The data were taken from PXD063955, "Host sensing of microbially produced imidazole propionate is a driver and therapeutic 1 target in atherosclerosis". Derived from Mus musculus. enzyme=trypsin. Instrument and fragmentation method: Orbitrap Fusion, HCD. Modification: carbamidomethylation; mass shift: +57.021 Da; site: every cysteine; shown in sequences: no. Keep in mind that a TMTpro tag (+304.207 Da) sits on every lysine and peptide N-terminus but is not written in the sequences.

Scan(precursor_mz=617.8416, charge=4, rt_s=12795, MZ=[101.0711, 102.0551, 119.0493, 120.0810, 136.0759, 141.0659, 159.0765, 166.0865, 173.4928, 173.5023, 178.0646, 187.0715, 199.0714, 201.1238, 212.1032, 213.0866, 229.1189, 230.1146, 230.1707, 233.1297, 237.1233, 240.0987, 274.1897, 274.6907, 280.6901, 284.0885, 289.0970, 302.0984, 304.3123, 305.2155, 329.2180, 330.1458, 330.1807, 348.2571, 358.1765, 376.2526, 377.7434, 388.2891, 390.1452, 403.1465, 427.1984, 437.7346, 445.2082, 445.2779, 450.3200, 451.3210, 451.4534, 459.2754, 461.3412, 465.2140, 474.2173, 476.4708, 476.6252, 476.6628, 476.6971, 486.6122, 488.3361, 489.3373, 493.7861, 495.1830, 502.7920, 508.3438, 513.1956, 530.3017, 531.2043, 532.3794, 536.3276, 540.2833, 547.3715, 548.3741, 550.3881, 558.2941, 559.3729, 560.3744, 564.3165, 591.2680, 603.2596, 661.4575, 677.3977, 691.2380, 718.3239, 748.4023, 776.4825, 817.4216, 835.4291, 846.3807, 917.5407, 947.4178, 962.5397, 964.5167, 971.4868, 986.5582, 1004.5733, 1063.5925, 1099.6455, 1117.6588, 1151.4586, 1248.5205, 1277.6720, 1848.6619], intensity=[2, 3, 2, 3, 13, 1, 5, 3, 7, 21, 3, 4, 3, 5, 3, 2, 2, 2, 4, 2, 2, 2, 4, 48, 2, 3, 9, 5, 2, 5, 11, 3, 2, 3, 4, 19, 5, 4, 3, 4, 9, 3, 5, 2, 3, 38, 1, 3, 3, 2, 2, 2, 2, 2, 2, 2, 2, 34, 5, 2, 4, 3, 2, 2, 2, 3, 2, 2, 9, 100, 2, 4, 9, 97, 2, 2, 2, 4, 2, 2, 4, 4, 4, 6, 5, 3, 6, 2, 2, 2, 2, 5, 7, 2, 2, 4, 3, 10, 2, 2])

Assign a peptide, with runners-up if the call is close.
1. AIAPPYSLCQTGEDLPK	99%

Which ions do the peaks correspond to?
y1 +K = 451.3210, y2 +P = 548.3741, y2++ = 274.6907, y3 +L = 661.4575, y4 +D = 776.4825, y6 +GE = 962.5397, y7 +T = 1063.5925, b1 +A = 376.2526, b2 +I = 489.3373, b3 +A = 560.3744, b6 +PPY = 917.5407, b7 +S = 1004.5733, b8 +L = 1117.6588, b7-H2O = 986.5582, b8-H2O = 1099.6455, a1 = 348.2571, a2 = 461.3412, a3 = 532.3794, internal-TG-H2O = 141.0659, internal-TG = 159.0765, internal-GE = 187.0715, internal-SL = 201.1238, internal-QT-H2O = 212.1032, internal-DL = 229.1189, internal-QT = 230.1146, internal-GED-H2O = 284.0885, internal-CQ = 289.0970, internal-GED = 302.0984, internal-PPY = 358.1765, internal-CQT = 390.1452, internal-TGED = 403.1465, internal-PPYS = 445.2082, internal-PPYSL = 558.2941, internal-PPYSLC = 718.3239, Imm-Q = 101.0711, Imm-E = 102.0551, Imm-Y = 136.0759, whole tag = 305.2155

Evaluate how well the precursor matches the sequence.
Expected m/z 617.8392; deviation +3.8 ppm.

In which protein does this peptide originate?
OTU domain-containing protein 4 (Otud4, B2RRE7), residues 673 to 689.

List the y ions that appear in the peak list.
y1, y2, y3, y4, y6 and y7.

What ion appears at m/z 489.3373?
That peak, m/z 489.3373, is b2: the first 2 residues (AI), charge 1+.